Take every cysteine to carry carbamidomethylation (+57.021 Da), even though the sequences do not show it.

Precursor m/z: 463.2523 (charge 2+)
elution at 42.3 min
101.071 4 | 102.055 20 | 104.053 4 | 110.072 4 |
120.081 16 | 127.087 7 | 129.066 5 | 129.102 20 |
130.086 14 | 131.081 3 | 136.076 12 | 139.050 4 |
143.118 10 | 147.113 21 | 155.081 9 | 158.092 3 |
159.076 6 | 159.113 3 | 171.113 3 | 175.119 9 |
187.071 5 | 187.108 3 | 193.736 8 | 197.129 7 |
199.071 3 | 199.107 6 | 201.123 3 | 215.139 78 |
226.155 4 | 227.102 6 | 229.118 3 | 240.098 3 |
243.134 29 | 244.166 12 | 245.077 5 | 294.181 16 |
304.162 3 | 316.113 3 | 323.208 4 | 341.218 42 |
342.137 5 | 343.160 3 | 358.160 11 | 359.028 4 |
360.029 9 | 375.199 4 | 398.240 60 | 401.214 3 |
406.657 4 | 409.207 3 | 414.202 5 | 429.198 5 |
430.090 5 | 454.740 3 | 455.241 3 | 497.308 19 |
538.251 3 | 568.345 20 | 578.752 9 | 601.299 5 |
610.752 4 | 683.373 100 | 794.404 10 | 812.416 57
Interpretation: LQ(deam)DAVGPPK (0.65); else IQ(deam)DAVGPPK (0.35)
The I/L forms fit the peaks equally well.
Precursor neutral mass: 924.490 Da
Ion assignments (top candidate): 127.087 [int GP-CO], 129.102 [y_1-H2O], 130.086 [y_1-NH3], 143.118 [int AV-CO], 147.113 [y_1], 155.081 [int GP], 159.076 [int DA-CO], 171.113 [int AV], 187.071 [int DA], 215.139 [a_2], 226.155 [y_2-H2O], 243.134 [b_2], 244.166 [y_2], 245.077 [int Q(deam)D], 316.113 [int Q(deam)DA], 323.208 [y_3-H2O], 341.218 [y_3], 343.160 [int DAVG], 358.160 [b_3], 398.240 [y_4], 429.198 [b_4], 454.740 [precursor-NH3++], 455.241 [precursor-NH3++ M+1], 497.308 [y_5], 568.345 [y_6], 683.373 [y_7], 794.404 [y_8-H2O], 812.416 [y_8]

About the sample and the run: The sample originates from Homo sapiens. Conditions of this sample: material: saliva; clinical group: healthy; fraction: 6. Peptides were generated by digestion with trypsin. MS/MS fragmentation: HCD.